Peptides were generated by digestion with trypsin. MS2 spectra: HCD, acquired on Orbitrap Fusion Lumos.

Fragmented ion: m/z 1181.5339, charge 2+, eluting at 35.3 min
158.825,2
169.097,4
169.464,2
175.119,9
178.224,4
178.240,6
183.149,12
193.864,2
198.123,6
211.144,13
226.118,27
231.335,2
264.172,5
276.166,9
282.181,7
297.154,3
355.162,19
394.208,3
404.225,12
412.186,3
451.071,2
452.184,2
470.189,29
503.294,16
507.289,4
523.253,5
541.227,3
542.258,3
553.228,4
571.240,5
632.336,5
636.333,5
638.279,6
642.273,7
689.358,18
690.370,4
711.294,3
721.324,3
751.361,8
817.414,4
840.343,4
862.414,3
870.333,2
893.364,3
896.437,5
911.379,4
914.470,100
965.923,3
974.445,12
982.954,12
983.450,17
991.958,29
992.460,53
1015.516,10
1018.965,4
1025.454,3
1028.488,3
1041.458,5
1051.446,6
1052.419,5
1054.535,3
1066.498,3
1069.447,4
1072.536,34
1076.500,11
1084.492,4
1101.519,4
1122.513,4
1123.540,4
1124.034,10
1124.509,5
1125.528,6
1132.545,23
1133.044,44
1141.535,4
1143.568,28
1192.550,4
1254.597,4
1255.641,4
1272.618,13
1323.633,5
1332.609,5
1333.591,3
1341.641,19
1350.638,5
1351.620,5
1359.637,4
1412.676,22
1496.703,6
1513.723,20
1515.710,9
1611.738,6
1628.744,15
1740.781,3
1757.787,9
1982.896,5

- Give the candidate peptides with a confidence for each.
  LPAPQEDTAS[+79.9663]EAGTPQGEVQTR
Certainty: 98%

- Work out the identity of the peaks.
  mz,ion
175.119,y1
276.166,y2
404.225,y3
503.294,y4
632.336,y5
689.358,y6
817.414,y7
914.470,y8
1015.516,y9
1072.536,y10
1143.568,y11
1272.618,y12
211.144,b2
282.181,b3
507.289,b5
636.333,b6
751.361,b7
1054.535,y10-18
1254.597,y12-18
1341.641,y13-98
1412.676,y14-98
1513.723,y15-98
1628.744,y16-98
1757.787,y17-98
1982.896,y19-98
991.958,y19-98(2+)
264.172,b3-18
992.460,b10-98
1192.550,b12-98
183.149,a2
1132.545,p-98(2+)
169.097,internal PA
198.123,internal PQ-28
226.118,internal PQ
297.154,internal APQ
355.162,internal PQE
394.208,internal PAPQ
412.186,internal PQGE
470.189,internal PQED
523.253,internal PAPQE
571.240,internal PQEDT
638.279,internal PAPQED
642.273,internal PQEDTA
1133.044,p-98(2+) 13C

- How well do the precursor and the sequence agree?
  The computed m/z is 1181.5316; the error is therefore +2.0 ppm.